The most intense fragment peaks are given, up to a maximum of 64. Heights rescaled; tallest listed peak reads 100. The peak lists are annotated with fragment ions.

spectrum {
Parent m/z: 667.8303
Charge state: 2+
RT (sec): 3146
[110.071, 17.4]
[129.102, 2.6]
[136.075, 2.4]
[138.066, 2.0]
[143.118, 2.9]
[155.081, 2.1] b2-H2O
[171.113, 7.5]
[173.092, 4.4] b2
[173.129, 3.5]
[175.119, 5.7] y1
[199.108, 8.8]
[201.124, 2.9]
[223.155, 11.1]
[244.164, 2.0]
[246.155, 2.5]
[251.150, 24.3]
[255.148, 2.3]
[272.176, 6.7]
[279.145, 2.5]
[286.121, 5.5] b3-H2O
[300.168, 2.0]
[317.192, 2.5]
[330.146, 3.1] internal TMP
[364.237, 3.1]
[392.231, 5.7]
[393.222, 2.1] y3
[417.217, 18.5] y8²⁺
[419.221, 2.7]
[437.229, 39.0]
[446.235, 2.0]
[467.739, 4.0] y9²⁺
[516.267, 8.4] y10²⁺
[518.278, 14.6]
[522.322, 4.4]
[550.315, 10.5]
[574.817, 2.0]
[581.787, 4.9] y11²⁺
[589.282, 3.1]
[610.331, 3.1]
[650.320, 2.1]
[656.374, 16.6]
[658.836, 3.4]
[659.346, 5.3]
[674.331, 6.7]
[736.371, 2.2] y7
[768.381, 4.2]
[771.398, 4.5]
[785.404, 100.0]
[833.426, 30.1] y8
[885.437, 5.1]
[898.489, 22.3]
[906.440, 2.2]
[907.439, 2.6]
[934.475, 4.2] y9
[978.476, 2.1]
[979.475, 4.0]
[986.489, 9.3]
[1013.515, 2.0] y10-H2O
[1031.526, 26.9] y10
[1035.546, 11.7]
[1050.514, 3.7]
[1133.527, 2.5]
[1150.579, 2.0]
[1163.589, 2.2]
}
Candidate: ATMPTPGNTAAFR (confident, 99%)
Mods: none; Calculated mass: 1333.6449 Da; Matched intensity: 23%; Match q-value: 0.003; Neutral mass: 1333.646 Da; Residues whose order the peaks leave open: A1-T2, G7-A10, A11-F12

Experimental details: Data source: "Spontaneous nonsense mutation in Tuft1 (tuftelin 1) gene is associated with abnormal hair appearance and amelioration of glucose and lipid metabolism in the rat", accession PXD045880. Derived from Rattus norvegicus. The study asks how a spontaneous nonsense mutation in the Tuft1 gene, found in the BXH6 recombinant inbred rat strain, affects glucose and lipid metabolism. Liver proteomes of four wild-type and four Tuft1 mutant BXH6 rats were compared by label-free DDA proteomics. Sample details: strain: BXH6 recombinant inbred; material: liver; genotype: wild type. Peptides were produced with trypsin as the protease. Acquired on Orbitrap Exploris 480 with HCD.